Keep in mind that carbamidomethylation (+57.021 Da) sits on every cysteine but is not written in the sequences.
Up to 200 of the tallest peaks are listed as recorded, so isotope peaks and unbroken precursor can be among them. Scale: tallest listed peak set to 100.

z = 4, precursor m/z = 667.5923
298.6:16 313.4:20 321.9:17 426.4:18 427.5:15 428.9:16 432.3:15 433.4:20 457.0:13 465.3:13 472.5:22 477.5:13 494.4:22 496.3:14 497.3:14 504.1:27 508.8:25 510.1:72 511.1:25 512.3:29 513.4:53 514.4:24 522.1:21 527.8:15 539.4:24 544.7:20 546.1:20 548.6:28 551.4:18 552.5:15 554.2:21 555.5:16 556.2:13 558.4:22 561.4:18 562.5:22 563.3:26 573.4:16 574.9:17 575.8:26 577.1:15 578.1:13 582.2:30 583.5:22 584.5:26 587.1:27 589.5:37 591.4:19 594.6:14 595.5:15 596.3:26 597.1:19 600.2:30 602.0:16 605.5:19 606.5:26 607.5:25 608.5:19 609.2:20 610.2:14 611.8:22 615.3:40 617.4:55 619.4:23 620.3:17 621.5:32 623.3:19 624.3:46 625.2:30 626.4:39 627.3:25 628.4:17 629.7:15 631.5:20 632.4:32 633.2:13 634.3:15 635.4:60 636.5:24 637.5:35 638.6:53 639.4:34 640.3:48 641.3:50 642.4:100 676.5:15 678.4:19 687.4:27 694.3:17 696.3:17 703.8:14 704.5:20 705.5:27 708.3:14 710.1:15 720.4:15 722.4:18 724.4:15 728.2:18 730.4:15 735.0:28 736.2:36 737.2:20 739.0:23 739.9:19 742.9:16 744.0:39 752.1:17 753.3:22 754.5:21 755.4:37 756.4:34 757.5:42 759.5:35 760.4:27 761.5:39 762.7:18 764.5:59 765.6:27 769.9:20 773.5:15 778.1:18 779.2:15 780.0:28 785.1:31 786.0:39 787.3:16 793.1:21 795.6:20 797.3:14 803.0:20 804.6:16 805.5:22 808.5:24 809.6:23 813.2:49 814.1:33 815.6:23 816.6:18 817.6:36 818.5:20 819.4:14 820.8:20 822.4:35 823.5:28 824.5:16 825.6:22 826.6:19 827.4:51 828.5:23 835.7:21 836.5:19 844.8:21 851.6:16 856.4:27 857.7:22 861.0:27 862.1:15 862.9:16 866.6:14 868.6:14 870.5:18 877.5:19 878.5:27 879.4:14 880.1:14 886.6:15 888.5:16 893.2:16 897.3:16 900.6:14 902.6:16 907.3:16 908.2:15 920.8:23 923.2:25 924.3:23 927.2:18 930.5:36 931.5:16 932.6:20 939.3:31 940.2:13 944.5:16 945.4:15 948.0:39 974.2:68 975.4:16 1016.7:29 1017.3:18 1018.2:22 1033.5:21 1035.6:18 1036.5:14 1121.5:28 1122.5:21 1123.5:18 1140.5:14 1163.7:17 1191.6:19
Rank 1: EAIHALSSSEDGGHIFCTLESLK[Label:2H(4)]R[Label:13C(6)] (confidence 0.99)
Error: +1.3 ppm
Bond coverage: 13 of 23
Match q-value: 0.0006
Protein match: Telomere length regulation protein TEL2 homolog (TELO2, Q9Y4R8)
Location: 14-37
Organism: Homo sapiens
Order taken from the database: E1-L6, G13-I15, C17-T18, K23-R24
Ions assigned: 313.4 y2 | 426.4 y3 | 510.1 y13^3 | 513.4 y4 | 514.4 y4 M+1 | 635.4 b6 | 636.5 b6 M+1 | 642.4 y5 | 722.4 b7 | 736.2 y12^2 | 755.4 y6 | 764.5 y13^2 | 822.4 y14^2 | 886.6 y15^2 | 1016.7 y8 | 1140.5 b11 | 1163.7 y9

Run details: The specimen is from Homo sapiens. The sample: strain: RPE-1; material: cell lysate; extract: GFP nanotrap immunoprecipitation; silac channels: GFP (light), GFP-SNX3 (medium), GFP-SNX12 (heavy). Proteins were cut into peptides with trypsin. Acquired on LTQ Orbitrap Velos with CID. Expect fragment mass errors of up to 0.5 m/z.